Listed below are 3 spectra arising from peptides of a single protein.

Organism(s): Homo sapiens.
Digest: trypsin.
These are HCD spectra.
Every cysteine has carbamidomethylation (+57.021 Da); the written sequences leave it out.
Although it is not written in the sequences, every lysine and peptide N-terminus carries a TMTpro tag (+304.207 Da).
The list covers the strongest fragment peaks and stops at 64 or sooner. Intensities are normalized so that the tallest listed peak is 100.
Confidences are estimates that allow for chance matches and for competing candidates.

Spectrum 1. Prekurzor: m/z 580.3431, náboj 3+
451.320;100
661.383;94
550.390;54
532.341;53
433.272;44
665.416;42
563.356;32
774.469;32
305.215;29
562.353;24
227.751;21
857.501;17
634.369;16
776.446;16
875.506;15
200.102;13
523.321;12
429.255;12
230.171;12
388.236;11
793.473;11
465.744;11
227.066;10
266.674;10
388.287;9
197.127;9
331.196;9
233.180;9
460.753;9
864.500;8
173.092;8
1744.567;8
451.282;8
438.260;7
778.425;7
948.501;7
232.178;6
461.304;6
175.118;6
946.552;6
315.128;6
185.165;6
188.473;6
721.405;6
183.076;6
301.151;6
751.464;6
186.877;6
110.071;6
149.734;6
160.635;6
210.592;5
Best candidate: QVELTAQDVK
Confidence in the match: very strong
Other possibilities: none
Peaks accounted for: 451.320 y1, 550.390 y2, 665.416 y3, 793.473 y4, 433.272 b1, 532.341 b2, 661.383 b3, 774.469 b4, 875.506 b5, 946.552 b6, 776.446 y4-NH3, 388.236 y4-H2O++, 857.501 b5-H2O, 173.092 int. TA, 200.102 int. AQ, 301.151 int. TAQ, 315.128 int. AQD, 305.215 intact tag

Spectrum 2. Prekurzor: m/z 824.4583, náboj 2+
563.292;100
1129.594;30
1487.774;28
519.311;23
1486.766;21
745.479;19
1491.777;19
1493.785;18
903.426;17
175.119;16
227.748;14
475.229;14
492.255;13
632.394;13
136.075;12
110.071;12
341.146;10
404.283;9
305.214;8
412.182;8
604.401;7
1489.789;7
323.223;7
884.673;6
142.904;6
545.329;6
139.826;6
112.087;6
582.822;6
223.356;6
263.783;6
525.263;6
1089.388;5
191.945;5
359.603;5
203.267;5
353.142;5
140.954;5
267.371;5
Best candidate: VDLLPQDAPGYR
Confidence in the match: very strong
Other possibilities: none
Peaks accounted for: 175.119 y1, 492.255 y4, 563.292 y5, 903.426 y8, 1129.594 y10, 404.283 b1, 519.311 b2, 632.394 b3, 745.479 b4, 475.229 y4-NH3, 604.401 a3, 341.146 int. PQD, 412.182 int. PQDA, 112.087 immonium R-NH3, 136.075 immonium Y, 305.214 intact tag

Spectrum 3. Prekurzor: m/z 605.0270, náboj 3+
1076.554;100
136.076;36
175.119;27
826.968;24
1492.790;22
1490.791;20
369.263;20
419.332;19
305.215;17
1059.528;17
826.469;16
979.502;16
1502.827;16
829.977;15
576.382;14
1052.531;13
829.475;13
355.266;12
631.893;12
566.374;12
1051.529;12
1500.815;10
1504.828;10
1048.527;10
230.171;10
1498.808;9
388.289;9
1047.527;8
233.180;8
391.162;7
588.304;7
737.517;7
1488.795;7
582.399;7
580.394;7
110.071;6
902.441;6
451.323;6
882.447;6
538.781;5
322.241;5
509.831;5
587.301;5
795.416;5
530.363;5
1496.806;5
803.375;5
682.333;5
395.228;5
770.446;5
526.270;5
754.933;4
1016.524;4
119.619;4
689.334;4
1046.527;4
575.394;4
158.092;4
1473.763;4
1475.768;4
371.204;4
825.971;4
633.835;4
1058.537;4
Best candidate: KPPSLMYNVR
Confidence in the match: very strong
Other possibilities: none
Peaks accounted for: 175.119 y1, 682.333 y5, 795.416 y6, 882.447 y7, 979.502 y8, 1076.554 y9, 538.781 y9++, 737.517 b1, 369.263 b1++, 509.831 b4++, 566.374 b5++, 631.893 b6++, 770.446 b8++, 158.092 y1-NH3, 371.204 y3-NH3, 1058.537 y9-H2O, 1059.528 y9-NH3, 395.228 int. PPSL, 526.270 int. PPSLM, 689.334 int. PPSLMY, 136.076 immonium Y, 305.215 intact tag

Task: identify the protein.
Nitric oxide-associated protein 1 (NOA1, Q8NC60).

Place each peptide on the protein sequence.
VDLLPQDAPGYR (250-261), QVELTAQDVK (480-489), KPPSLMYNVR (681-690).

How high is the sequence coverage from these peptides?
The peptides cover 32 of the 698 residues, i.e. 5%.